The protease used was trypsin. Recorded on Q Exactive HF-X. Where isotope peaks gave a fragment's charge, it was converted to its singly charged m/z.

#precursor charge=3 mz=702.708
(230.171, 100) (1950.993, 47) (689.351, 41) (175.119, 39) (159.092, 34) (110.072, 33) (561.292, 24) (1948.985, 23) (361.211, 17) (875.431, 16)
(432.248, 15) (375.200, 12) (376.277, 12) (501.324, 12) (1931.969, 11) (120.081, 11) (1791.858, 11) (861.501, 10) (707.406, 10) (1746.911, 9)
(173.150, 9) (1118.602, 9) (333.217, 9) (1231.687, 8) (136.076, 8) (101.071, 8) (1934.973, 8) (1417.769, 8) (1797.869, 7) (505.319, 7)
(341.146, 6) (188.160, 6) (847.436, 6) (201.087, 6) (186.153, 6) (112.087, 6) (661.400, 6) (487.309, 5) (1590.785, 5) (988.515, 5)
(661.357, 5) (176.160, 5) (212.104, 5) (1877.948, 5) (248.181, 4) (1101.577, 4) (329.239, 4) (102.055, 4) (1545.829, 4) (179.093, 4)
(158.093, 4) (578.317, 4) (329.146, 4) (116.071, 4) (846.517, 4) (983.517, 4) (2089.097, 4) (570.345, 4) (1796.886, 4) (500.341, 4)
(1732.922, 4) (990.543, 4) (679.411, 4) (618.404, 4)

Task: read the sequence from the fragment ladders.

A precursor at m/z 702.708 with charge 3+ means a neutral mass of 2105.102 Da.

Take water plus a proton (19.018) as the start and read the y series from the C-terminus:
y1 175.119: +156.101 = R
y3 375.200: +200.081 = possibly A + E
y5 861.501: +486.301 = possibly E + K(+229.16)
y6 990.543: +129.042 = E
y7 1118.602: +128.059 = Q
y8 1231.687: +113.085 = L/I
y9 1417.769: +186.082 = W
y10 1545.829: +128.060 = Q
Going from the last y ion to the whole peptide (MH+): 560.28 = residues left unassigned

From the N-terminus, the b series, with one proton (1.007) as its origin:
b1 361.211: +360.204 = M with the terminal +229.16
b2 432.248: +71.037 = A
b3 561.292: +129.044 = E
b4 689.351: +128.059 = Q
b5 875.431: +186.080 = W
b6 988.515: +113.084 = L/I

These singly charged ions give only part of the sequence: [TMT6plex]-MAEQWLQE<gap 486.301><gap 200.081>R. I and L are not distinguished.

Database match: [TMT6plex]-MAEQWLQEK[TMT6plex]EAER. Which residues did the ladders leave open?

K[TMT6plex]E accounts for the 486.301 gap (calc. 486.300).
AE accounts for the 200.081 gap (calc. 200.080).
Whole peptide: calculated 2105.098 Da, measured 2105.102.

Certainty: 0.99
Interpreted peaks: 175.119 y1, 375.200 y3, 861.501 y5, 990.543 y6, 1118.602 y7, 1231.687 y8, 1417.769 y9, 1545.829 y10, 361.211 b1, 432.248 b2, 561.292 b3, 689.351 b4, 875.431 b5, 988.515 b6, 158.093 y1-NH3, 1101.577 y7-NH3, 333.217 a1, 661.357 a4, 847.436 a5, 329.146 internal AEQ, 101.071 Imm-Q, 102.055 Imm-E, 112.087 Imm-R-NH3, 159.092 Imm-W, 230.171 cleaved tag